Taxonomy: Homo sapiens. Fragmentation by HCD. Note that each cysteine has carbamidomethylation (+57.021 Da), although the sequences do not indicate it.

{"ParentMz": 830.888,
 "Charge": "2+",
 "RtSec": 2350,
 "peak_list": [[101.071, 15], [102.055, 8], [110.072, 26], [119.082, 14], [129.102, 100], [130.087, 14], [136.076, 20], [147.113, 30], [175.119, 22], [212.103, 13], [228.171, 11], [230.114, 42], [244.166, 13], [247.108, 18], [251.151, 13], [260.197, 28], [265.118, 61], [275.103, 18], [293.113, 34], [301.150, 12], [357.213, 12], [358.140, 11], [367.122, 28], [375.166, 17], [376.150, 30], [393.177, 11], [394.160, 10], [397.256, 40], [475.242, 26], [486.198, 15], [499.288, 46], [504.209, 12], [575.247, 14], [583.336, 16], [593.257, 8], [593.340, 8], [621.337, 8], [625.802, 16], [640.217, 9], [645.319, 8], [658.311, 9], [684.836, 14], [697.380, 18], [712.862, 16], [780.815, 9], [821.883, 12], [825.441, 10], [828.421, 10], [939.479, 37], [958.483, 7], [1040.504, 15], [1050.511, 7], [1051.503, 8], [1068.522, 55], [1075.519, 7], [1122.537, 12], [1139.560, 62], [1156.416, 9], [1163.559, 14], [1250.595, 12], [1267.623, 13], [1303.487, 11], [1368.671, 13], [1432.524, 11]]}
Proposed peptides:
1) EYTQAENQNWHLK [firm, 99%]
Mods: none; Molecular formula: C73H105N21O24; Backbone bonds with an ion: 11 of 12
What each peak is: 129.102 y1-H2O | 1139.560 y9 | 265.118 a2 | 1068.522 y8 | 230.114 internal-TQ | 397.256 y3 | 939.479 y7 | 293.113 b2 | 376.150 b3-H2O | 147.113 y1 | 260.197 y2 | 110.072 immonium H | 136.076 immonium Y | 697.380 y5 | 275.103 b2-H2O | 375.166 internal-YTQ-H2O | 625.802 y10-NH3++ | 583.336 y4 | 486.198 internal-ENQN | 101.071 immonium Q | 684.836 y11++ | 130.087 y1-NH3 | 575.247 b5-H2O | 1368.671 y11 | 251.151 internal-HL | 1267.623 y10 | 212.103 internal-TQ-H2O | 301.150 internal-TQA | 1122.537 y9-NH3 | 821.883 parent-H2O++ | 504.209 b4-H2O | 1250.595 y10-NH3 | 393.177 internal-YTQ | 825.441 y6 | 394.160 b3 | 593.257 b5 | 102.055 a1 | 1051.503 y8-NH3 | 1050.511 y8-H2O